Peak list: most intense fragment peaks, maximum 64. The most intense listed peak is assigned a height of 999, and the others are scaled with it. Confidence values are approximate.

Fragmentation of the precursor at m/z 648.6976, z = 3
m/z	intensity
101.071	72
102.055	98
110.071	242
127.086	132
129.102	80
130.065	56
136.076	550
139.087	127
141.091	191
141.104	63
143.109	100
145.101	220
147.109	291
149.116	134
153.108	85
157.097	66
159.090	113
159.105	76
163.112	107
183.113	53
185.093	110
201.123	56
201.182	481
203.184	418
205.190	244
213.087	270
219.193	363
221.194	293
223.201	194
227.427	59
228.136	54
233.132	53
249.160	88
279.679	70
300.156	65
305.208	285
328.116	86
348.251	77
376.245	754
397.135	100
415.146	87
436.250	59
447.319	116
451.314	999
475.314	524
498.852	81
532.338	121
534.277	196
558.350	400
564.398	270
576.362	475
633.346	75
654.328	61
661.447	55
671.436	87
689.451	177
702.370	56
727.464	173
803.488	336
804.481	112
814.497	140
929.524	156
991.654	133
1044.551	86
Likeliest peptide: [iTRAQ8plex]-AVTLNPDN[Deamidated]SYIK[iTRAQ8plex], almost certain, 98%
Chemical formula: C73[13C]14H142N20[15N]2O27; Calculated mass: 1943.0825 Da; Mass error: -5.9 ppm; Explained intensity: 52%; Backbone bonds with an ion: 11 of 11; Precursor neutral mass: 1943.071 Da; Residues whose order the peaks leave open: none
Labelled peaks:
101.071	72	?
102.055	98	?
110.071	242	?
127.086	132	?
129.102	80	?
130.065	56	?
136.076	550	imm. Y
139.087	127	?
141.091	191	?
141.104	63	?
143.109	100	?
145.101	220	?
147.109	291	?
149.116	134	?
153.108	85	?
157.097	66	?
159.090	113	?
159.105	76	?
163.112	107	?
183.113	53	internal-VT-H2O
185.093	110	internal-PD-CO
201.123	56	internal-VT
201.182	481	?
203.184	418	?
205.190	244	?
213.087	270	internal-PD
219.193	363	?
221.194	293	?
223.201	194	?
227.427	59	?
228.136	54	?
233.132	53	?
249.160	88	?
279.679	70	?
300.156	65	?
305.208	285	cleaved tag
328.116	86	?
348.251	77	a1
376.245	754	b1
397.135	100	?
415.146	87	internal-PDN[Deamidated]S
436.250	59	?
447.319	116	a2
451.314	999	y1
475.314	524	b2
498.852	81	?
532.338	121	?
534.277	196	?
558.350	400	b3-H2O
564.398	270	y2
576.362	475	b3
633.346	75	?
654.328	61	?
661.447	55	a4
671.436	87	b4-H2O
689.451	177	b4
702.370	56	?
727.464	173	y3
803.488	336	b5
804.481	112	?
814.497	140	y4
929.524	156	y5
991.654	133	?
1044.551	86	y6

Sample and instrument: Derived from Capra hircus. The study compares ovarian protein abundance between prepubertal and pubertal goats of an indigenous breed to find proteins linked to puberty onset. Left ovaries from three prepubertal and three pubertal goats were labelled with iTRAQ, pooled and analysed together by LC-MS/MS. Experimental condition: strain: Anhui white goat; material: ovary; itraq mix: prepubertal and pubertal ovaries. Proteins were subjected to digestion with trypsin. For these measurements the instrument was Q Exactive HF.